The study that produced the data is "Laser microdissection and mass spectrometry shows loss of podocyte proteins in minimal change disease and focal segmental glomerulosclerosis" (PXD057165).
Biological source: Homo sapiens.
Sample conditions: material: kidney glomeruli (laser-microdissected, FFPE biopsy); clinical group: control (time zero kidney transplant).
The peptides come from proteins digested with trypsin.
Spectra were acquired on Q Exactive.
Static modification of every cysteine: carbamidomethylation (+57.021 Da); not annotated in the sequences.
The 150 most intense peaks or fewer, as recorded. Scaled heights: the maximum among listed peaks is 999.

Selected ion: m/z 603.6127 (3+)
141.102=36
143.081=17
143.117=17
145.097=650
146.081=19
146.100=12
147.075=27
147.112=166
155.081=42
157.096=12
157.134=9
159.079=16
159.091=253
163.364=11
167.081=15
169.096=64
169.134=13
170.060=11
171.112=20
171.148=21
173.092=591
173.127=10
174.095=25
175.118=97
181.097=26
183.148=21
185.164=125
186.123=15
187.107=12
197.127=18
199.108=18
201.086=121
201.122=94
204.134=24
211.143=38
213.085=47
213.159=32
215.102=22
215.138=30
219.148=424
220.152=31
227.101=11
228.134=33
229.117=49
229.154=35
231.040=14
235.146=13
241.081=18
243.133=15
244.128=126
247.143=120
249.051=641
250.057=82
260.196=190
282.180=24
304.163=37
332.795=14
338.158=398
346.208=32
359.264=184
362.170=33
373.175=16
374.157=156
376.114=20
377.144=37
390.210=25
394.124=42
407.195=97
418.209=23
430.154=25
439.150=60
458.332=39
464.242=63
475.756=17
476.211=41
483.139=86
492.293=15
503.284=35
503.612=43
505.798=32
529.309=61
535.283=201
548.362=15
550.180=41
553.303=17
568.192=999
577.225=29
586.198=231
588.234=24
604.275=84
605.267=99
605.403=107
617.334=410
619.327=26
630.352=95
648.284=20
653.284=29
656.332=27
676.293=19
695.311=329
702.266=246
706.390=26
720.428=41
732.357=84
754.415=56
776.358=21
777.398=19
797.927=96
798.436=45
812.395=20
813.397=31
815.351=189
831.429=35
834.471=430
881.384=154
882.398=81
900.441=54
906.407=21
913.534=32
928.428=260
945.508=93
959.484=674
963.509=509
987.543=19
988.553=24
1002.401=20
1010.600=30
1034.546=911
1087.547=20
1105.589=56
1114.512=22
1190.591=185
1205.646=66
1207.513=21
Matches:
  EGREDDLLWCATTSR	probable, 90%
Modified residues: only the fixed ones
Theoretical neutral mass: 1807.8159 Da
Share of listed intensity explained: 14%
Cleavages seen: 7 of 14
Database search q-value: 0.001
From protein: Secretory phospholipase A2 receptor (PLA2R1, Q13018)
Measured neutral mass: 1807.816 Da
Order taken from the database: E1-D6, T12-S14
Fragment annotation: 159.091 [imm(W)], 175.118 [y_1+], 464.242 [y_4+], 535.283 [y_5+], 695.311 [y_6+], 702.266 [b_6+], 815.351 [b_7+], 881.384 [y_7+], 900.441 [a_8+], 928.428 [b_8+], 1114.512 [b_9+]